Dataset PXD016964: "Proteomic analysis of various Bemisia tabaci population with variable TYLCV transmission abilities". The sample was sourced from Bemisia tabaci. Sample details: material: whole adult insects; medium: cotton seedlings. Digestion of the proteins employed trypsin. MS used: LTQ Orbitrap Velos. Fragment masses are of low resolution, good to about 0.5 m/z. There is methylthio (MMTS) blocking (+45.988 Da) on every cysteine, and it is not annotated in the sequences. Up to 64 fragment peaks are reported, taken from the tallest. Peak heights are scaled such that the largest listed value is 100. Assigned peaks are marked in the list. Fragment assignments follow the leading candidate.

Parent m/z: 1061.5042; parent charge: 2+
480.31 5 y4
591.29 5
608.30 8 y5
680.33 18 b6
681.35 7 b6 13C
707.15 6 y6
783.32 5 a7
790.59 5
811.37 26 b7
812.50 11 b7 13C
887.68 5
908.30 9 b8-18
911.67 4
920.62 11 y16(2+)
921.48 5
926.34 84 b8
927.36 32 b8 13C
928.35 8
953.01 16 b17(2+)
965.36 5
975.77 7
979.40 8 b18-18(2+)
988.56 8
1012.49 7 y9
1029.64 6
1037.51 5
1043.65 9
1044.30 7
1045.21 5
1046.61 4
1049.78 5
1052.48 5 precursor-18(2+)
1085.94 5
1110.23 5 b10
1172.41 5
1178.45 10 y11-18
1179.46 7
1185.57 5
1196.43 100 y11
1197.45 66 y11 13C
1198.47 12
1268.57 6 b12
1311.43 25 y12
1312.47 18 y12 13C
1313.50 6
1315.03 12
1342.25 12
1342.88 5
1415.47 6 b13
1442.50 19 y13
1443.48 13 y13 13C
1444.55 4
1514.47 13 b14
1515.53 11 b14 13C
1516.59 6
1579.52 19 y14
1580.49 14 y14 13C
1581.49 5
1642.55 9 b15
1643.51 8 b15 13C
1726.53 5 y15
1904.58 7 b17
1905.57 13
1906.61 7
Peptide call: GPQLFHMDPSGTFVQFDAK
ID confidence: secure, 99%
Theoretical neutral mass: 2120.9990 Da; Bond coverage: 12 of 18; Protein: Proteasome subunit alpha type (BEMITA_LOCUS10551, A0A9P0AHK7); Location: 150-168; Species: Bemisia tabaci; Order taken from the database: G1-Q3, P9-S10, G11-T12, F16-D17, A18-K19